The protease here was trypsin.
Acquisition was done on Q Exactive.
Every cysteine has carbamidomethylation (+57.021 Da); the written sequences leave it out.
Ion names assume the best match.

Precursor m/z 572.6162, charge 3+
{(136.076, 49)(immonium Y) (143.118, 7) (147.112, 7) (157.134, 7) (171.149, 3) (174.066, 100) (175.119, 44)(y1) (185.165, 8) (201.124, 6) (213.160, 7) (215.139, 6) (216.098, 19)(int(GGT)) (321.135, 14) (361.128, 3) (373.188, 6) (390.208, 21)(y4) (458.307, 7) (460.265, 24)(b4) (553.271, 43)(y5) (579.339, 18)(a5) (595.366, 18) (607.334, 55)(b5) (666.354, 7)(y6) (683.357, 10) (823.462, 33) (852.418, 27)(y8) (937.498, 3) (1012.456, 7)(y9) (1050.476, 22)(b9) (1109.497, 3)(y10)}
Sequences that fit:
1. RGFVFPCGEIYGGTR | secure, 99%
Elemental formula: C77H114N22O21S
Calculated monoisotopic mass: 1714.8250 Da
Precursor error: +1.1 ppm
Explained intensity: 58%
Backbone bonds with an ion: 8 of 14
Measured neutral mass: 1714.827 Da
Stretches of unproven order: R1-V4, G8-E9, G12-T14